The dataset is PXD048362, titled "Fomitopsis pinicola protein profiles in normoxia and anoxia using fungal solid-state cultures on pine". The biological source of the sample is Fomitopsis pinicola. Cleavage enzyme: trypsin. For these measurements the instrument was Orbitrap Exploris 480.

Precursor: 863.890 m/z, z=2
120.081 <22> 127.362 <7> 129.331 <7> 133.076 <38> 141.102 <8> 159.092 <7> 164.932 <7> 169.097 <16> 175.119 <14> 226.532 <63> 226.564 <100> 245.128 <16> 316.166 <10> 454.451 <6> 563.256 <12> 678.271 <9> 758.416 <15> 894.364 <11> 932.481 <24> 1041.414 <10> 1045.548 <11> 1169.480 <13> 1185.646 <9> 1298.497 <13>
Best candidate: APFLEQFTDDWSDR
Certainty: 99%
Mods: none | Calculated mass: 1725.7635 Da | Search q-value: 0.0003 | Order taken from the database: A1-P2, L4-E5, T8-D9, W11-D13
Fragment annotation:
immonium F 120.081
a_2 141.102
immonium W 159.092
b_2 169.097
y_1 175.119
b_3 316.166
y_4 563.256
y_5 678.271
y_7 894.364
y_8 1041.414
y_9 1169.480